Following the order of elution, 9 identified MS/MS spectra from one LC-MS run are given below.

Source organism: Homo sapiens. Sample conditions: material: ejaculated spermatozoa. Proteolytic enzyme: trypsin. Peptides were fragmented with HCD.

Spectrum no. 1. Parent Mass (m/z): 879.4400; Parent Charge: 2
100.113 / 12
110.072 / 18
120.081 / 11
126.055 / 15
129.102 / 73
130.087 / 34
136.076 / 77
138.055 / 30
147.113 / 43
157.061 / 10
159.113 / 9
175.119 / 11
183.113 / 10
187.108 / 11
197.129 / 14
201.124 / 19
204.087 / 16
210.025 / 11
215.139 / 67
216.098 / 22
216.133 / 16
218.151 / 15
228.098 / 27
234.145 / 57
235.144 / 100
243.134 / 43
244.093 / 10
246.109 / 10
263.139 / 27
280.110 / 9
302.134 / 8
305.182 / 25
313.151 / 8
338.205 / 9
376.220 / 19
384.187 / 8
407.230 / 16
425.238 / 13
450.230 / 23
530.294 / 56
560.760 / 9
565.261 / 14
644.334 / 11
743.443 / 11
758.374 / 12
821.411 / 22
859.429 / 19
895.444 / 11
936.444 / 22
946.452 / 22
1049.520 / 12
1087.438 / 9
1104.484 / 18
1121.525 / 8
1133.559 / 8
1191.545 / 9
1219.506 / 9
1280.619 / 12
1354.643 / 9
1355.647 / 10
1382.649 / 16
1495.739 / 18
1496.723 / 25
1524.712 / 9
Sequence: YVSQFNRPFNEAASK
Assignment confidence: fairly confident, 90%
Mods: none | Formula: C79H116N22O24 | Intensity explained: 42% | Species: Homo sapiens | Measured neutral mass: 1756.865 Da
Assigned peaks:
235.14 → a2
136.08 → imm Y
129.10 → y1-H2O
234.15 → y2
147.11 → y1
130.09 → y1-NH3
263.14 → b2
1496.72 → a13
305.18 → y3
376.22 → y4
1495.74 → y13
1382.65 → b11
216.13 → y2-H2O
895.44 → b7
120.08 → imm F
1524.71 → b13

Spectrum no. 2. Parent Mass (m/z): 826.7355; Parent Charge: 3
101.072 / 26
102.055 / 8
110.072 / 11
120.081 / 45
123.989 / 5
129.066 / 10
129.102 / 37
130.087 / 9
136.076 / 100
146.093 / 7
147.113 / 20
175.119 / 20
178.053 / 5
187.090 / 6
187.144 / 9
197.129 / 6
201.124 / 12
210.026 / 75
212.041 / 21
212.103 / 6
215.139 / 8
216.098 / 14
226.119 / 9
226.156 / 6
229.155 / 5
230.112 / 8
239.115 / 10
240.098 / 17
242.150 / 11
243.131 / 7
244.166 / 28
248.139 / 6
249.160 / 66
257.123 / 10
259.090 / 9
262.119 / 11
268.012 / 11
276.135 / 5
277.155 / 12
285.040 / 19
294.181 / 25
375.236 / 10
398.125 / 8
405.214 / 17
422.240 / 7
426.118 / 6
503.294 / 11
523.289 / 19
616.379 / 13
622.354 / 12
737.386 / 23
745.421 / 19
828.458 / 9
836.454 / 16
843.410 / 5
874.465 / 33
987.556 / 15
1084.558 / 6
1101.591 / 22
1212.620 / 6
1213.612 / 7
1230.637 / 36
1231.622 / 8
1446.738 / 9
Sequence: YLQQFNTNFDENKVDVTQFK
Assignment confidence: fairly confident, 90%
Mods: none | Formula: C112H164N28O36 | Intensity explained: 42% | Species: Homo sapiens | Measured neutral mass: 2477.185 Da
Assigned peaks:
136.08 → imm Y
249.16 → a2
120.08 → imm F
129.10 → y1-H2O
101.07 → imm Q
294.18 → y2
737.39 → y6
147.11 → y1
523.29 → y4
405.21 → b3
836.45 → y7
622.35 → y5
277.16 → b2
130.09 → y1-NH3
102.06 → imm E
422.24 → y3

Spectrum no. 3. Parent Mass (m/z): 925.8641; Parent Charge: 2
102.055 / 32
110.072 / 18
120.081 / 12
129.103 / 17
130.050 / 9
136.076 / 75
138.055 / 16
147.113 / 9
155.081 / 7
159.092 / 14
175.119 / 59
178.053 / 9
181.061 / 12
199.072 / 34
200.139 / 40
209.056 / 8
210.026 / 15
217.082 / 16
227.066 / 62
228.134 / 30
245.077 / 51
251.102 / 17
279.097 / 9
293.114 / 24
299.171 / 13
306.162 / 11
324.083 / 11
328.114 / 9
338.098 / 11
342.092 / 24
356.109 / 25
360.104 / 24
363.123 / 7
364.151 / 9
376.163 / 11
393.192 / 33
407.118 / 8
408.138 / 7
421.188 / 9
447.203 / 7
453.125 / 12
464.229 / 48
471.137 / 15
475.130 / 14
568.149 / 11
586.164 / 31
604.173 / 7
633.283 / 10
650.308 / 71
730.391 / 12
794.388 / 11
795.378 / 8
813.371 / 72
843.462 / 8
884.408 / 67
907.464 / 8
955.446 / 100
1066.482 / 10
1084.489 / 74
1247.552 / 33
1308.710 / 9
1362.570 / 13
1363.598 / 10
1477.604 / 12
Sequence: EDEDDYEAAYWASMR
Assignment confidence: confident, 99%
Mods: none | Formula: C79H107N19O31S | Intensity explained: 74% | Species: Homo sapiens | Measured neutral mass: 1849.714 Da
Assigned peaks:
955.45 → y8
136.08 → imm Y
1084.49 → y9
813.37 → y6
650.31 → y5
884.41 → y7
227.07 → b2-H2O
175.12 → y1
245.08 → b2
464.23 → y4
393.19 → y3
1247.55 → y10
102.06 → a1
586.16 → b5-H2O
356.11 → b3-H2O
360.10 → int. DED
293.11 → int. YE
342.09 → int. DED-H2O
251.10 → int. DY-CO
217.08 → a2
471.14 → b4-H2O
159.09 → imm W
475.13 → int. DEDD
1362.57 → y11
1477.60 → y12
376.16 → y3-NH3
306.16 → y2
633.28 → y5-NH3
1066.48 → y9-H2O
279.10 → int. DY
364.15 → int. YEA
421.19 → int. AYW
447.20 → y4-NH3
408.14 → int. DYE
604.17 → b5

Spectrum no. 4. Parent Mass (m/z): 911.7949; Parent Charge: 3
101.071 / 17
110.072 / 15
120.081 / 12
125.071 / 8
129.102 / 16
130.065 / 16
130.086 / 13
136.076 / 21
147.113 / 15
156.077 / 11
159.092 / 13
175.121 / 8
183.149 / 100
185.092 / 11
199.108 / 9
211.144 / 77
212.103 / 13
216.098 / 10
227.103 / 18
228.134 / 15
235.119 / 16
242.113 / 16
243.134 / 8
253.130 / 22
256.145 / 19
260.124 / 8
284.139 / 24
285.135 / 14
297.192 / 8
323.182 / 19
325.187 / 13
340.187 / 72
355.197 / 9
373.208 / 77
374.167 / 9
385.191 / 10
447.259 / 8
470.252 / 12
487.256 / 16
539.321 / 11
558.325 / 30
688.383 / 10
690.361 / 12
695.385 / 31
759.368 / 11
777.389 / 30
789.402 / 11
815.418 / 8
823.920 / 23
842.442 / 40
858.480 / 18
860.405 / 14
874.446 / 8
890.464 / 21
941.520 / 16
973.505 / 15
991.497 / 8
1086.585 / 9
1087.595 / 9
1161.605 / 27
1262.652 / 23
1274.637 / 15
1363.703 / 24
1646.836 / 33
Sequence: GGIPLEFGSQTPWTTGYVFHGKPEK
Assignment confidence: confident, 99%
Mods: none | Formula: C128H185N31O36 | Intensity explained: 49% | Species: Homo sapiens | Measured neutral mass: 2732.363 Da
Assigned peaks:
373.21 → y3
340.19 → int. PLE
1646.84 → y14
695.39 → y6
558.33 → y5
1161.61 → y10
1363.70 → y12
823.92 → y14^2
1262.65 → y11
136.08 → imm Y
323.18 → int. HGK
101.07 → imm Q
487.26 → int. PLEF
941.52 → y8
242.11 → int. TTG-H2O
129.10 → y1-H2O
110.07 → imm H
228.13 → b3
147.11 → y1
130.09 → y1-NH3
325.19 → b4
159.09 → imm W
120.08 → imm F
470.25 → int. FHGK
355.20 → y3-H2O
374.17 → int. GSQT
874.45 → y15^2
260.12 → int. TTG
297.19 → a4

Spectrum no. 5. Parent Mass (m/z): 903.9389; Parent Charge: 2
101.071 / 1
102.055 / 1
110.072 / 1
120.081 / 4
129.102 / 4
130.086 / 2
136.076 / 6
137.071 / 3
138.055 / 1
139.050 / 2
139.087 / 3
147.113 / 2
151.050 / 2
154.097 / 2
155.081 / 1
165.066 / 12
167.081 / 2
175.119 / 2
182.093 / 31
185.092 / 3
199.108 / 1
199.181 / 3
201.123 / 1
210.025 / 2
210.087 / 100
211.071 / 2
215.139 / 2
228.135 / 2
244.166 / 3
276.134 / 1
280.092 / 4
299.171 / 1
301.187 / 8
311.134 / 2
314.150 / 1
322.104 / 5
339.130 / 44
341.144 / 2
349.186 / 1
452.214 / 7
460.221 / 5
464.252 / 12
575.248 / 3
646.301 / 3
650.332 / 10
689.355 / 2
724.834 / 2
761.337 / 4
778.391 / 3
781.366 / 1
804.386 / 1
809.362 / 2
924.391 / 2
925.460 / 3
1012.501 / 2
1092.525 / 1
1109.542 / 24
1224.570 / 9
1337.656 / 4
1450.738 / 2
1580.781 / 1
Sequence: [+42.0106]-NAELIDPSFQWYGPK
Assignment confidence: confident, 99%
Mods: acetylation on the N-terminus | Formula: C85H119N19O25 | Intensity explained: 72% | Species: Homo sapiens | Measured neutral mass: 1805.863 Da
Assigned peaks:
210.09 → b2-H2O
339.13 → b3-H2O
1109.54 → y9
464.25 → y4
650.33 → y5
1224.57 → y10
301.19 → y3
452.21 → b4-H2O
136.08 → imm Y
460.22 → int. PSFQ
120.08 → imm F
129.10 → y1-H2O
1337.66 → y11
778.39 → y6
244.17 → y2
925.46 → y7
646.30 → int. PSFQW
185.09 → int. PS
147.11 → y1
809.36 → int. PSFQWY
211.07 → b2-NH3
1450.74 → y12
167.08 → int. PS-H2O
130.09 → y1-NH3
102.06 → imm E
276.13 → int. FQ
101.07 → imm Q
1092.53 → y9-NH3
155.08 → int. GP

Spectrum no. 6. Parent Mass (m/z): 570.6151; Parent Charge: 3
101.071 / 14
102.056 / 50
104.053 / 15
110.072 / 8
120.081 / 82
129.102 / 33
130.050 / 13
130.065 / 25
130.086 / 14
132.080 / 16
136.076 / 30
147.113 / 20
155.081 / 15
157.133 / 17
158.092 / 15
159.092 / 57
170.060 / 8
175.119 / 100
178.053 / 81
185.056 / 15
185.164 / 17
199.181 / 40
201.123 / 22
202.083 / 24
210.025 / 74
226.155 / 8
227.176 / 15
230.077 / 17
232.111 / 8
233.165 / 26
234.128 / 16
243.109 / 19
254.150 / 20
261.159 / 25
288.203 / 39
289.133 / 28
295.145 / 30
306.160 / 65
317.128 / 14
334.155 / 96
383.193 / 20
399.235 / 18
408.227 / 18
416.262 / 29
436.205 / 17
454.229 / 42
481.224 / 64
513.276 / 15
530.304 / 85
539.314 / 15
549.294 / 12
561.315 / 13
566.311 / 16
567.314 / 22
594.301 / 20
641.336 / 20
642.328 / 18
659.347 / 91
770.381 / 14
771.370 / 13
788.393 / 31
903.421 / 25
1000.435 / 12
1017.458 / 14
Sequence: WFFLVNDEENQIR
Assignment confidence: confident, 99%
Mods: none | Formula: C79H112N20O23 | Intensity explained: 59% | Species: Homo sapiens | Measured neutral mass: 1708.823 Da
Assigned peaks:
175.12 → y1
334.16 → b2
659.35 → y5
530.30 → y4
120.08 → imm F
306.16 → a2
481.22 → b3
159.09 → imm W
102.06 → imm E
288.20 → y2
788.39 → y6
295.15 → int. FF
416.26 → y3
233.17 → int. FL-CO
903.42 → y7
261.16 → int. FL
202.08 → int. ND-CO
641.34 → y5-H2O
243.11 → int. NQ
408.23 → int. FFL
399.24 → y3-NH3
230.08 → int. ND
158.09 → y1-NH3
513.28 → y4-NH3
770.38 → y6-H2O
101.07 → imm Q
1017.46 → y8
771.37 → y6-NH3
1000.44 → y8-NH3

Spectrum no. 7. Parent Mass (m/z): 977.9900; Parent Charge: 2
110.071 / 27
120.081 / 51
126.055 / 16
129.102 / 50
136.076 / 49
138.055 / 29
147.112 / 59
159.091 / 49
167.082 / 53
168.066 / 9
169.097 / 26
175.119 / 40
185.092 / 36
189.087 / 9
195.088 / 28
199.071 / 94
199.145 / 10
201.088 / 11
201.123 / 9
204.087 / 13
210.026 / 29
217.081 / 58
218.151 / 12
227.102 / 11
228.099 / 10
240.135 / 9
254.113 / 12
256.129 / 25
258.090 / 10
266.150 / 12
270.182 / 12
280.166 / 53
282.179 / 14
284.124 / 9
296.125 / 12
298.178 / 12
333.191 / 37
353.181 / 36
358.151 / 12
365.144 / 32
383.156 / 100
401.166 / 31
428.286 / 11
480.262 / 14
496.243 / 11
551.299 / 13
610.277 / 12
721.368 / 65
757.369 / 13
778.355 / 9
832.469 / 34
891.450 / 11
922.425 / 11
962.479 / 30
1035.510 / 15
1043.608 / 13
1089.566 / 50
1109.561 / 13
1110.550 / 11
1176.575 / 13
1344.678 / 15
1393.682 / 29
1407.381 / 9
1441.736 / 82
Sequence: [+42.0106]-SSPSLPPASPC[+57.0215]PALAFWK
Assignment confidence: confident, 99%
Mods: acetylation on the N-terminus and carbamidomethylation on C11 | Formula: C91H135N21O25S | Intensity explained: 67% | Species: Homo sapiens | Measured neutral mass: 1953.965 Da
Assigned peaks:
383.16 → b4-H2O
199.07 → b2-H2O
1441.74 → y13
721.37 → y13^2
147.11 → y1
217.08 → b2
280.17 → int. PSL-H2O
167.08 → int. SP-H2O
120.08 → imm F
1089.57 → y9
129.10 → y1-H2O
159.09 → imm W
333.19 → y2
185.09 → int. SP
353.18 → int. PPAS
832.47 → y7
401.17 → b4
169.10 → int. PA
256.13 → int. PAS
1344.68 → y12
282.18 → int. PAL
480.26 → y3
551.30 → y4
1176.58 → y10
298.18 → int. PSL
296.13 → b3-H2O
266.15 → int. PPA
496.24 → b5-H2O
258.09 → int. PC[+57.0215]
189.09 → a2
201.12 → int. SL

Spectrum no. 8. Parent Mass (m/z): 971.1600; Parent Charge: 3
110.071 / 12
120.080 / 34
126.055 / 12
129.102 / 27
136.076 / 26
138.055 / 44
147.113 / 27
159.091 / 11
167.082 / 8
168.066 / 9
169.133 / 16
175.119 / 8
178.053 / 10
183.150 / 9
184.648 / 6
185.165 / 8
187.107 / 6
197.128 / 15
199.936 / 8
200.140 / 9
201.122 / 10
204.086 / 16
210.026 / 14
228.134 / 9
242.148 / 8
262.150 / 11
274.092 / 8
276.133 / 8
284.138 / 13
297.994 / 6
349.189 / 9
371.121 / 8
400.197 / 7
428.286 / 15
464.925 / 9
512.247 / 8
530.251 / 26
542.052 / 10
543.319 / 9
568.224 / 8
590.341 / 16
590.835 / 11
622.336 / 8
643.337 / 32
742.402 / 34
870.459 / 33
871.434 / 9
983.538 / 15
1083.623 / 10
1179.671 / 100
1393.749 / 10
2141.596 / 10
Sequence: VGSPWIDQM[+15.9949]TQTASDVPVLQVIMHSR
Assignment confidence: fairly confident, 90%
Mods: oxidation on M9 | Formula: C126H203N35O40S2 | Intensity explained: 52% | Species: Homo sapiens | Measured neutral mass: 2910.458 Da
Assigned peaks:
1179.67 → y10
742.40 → y6
870.46 → y7
643.34 → y5
129.10 → a2
530.25 → y4
169.13 → int. VP-CO
590.34 → y10^2
983.54 → y8
197.13 → int. VP
284.14 → int. PW
110.07 → imm H
262.15 → y2
159.09 → imm W
1393.75 → y12
228.13 → int. QV
200.14 → int. QV-CO
512.25 → y4-H2O
622.34 → b6-H2O
175.12 → y1
242.15 → int. LQ

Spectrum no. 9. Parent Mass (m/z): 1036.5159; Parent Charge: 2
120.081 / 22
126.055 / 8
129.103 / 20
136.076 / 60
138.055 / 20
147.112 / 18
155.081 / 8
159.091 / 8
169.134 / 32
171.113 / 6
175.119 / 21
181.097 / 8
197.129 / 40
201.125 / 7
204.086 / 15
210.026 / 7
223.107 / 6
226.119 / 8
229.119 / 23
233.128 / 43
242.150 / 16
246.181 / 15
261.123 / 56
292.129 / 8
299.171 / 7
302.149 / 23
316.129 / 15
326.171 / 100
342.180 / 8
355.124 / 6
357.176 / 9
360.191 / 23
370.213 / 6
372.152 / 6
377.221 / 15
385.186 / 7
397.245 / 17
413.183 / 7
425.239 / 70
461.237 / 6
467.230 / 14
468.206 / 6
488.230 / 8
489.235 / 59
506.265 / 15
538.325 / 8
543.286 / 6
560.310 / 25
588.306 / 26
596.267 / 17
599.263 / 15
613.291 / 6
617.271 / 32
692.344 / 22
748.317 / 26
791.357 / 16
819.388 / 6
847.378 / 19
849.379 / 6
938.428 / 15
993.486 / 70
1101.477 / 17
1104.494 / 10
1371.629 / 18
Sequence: YPVEVISYQPGFWEMVK
Assignment confidence: confident, 99%
Mods: none | Formula: C100H142N20O26S | Intensity explained: 63% | Species: Homo sapiens | Measured neutral mass: 2071.017 Da
Assigned peaks:
326.17 → int. PVE
993.49 → y8
425.24 → int. PVEV
136.08 → imm Y
489.24 → b4
261.12 → b2
233.13 → a2
617.27 → int. PGFWE
588.31 → b5
748.32 → int. PGFWEM
560.31 → a5
302.15 → int. PGF
360.19 → b3
120.08 → imm F
692.34 → y5
129.10 → y1-H2O
147.11 → y1
1371.63 → y11
246.18 → y2
506.27 → y4
377.22 → y3
538.33 → int. PVEVI
342.18 → b3-H2O
159.09 → imm W
488.23 → int. PGFW
461.24 → a4